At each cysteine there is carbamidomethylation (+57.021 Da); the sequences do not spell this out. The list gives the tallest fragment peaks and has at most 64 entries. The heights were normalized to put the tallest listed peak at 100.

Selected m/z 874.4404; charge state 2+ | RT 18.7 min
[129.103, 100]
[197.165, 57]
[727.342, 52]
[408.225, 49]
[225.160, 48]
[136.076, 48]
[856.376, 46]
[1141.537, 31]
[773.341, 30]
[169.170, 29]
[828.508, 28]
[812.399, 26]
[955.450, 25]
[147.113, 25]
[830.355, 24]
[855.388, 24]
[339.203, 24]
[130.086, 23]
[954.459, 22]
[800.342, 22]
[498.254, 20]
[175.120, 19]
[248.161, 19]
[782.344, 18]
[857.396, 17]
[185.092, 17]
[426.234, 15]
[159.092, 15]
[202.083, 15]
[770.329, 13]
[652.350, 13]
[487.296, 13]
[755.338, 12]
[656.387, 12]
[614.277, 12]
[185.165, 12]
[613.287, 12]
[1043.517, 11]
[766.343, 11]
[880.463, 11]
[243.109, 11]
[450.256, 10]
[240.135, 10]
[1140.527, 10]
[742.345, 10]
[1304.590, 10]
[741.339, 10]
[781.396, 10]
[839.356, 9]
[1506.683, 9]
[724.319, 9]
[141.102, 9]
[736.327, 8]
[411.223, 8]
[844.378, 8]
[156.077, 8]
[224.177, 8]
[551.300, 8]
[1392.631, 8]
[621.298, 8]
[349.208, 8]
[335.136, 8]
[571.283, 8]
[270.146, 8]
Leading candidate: KINGYEYVETTTTTK
Match probability: 0.99
Mods: none; Elemental formula: C77H122N18O28; Theoretical neutral mass: 1746.8676 Da; Error: -0.8 ppm; Matched intensity: 32%; Bond coverage: 10 of 14; Species: Saccharomyces cerevisiae; Neutral mass: 1746.866 Da; Residues whose order the peaks leave open: K1-I2, N3-E6
Peak assignments:
[129.103, 100] y1-H2O
[197.165, 57] none
[727.342, 52] none
[408.225, 49] none
[225.160, 48] b2-NH3
[136.076, 48] imm Y
[856.376, 46] none
[1141.537, 31] none
[773.341, 30] none
[169.170, 29] none
[828.508, 28] none
[812.399, 26] none
[955.450, 25] none
[147.113, 25] y1
[830.355, 24] none
[855.388, 24] none
[339.203, 24] b3-NH3
[130.086, 23] y1-NH3
[954.459, 22] none
[800.342, 22] none
[498.254, 20] none
[175.120, 19] none
[248.161, 19] y2
[782.344, 18] none
[857.396, 17] none
[185.092, 17] none
[426.234, 15] none
[159.092, 15] none
[202.083, 15] none
[770.329, 13] none
[652.350, 13] y6
[487.296, 13] none
[755.338, 12] none
[656.387, 12] none
[614.277, 12] none
[185.165, 12] none
[613.287, 12] none
[1043.517, 11] y9
[766.343, 11] none
[880.463, 11] y8
[243.109, 11] none
[450.256, 10] y4
[240.135, 10] none
[1140.527, 10] none
[742.345, 10] b13-NH3^2
[1304.590, 10] none
[741.339, 10] none
[781.396, 10] y7
[839.356, 9] none
[1506.683, 9] y13
[724.319, 9] none
[141.102, 9] none
[736.327, 8] none
[411.223, 8] none
[844.378, 8] none
[156.077, 8] none
[224.177, 8] b2-H2O
[551.300, 8] y5
[1392.631, 8] none
[621.298, 8] none
[349.208, 8] y3
[335.136, 8] internal-NGY
[571.283, 8] none
[270.146, 8] none

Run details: The sample was sourced from Saccharomyces cerevisiae. Experimental condition: strain: BY4741; material: anti-HA immunoprecipitate of cell lysate; genotype: rub1 deletion expressing HA-tagged P. falciparum NEDD8; treatment: anti-HA immunoprecipitation; medium: YPD; extract: in-gel tryptic digest. Digestion: trypsin. How were the spectra acquired? On Q Exactive HF, using HCD.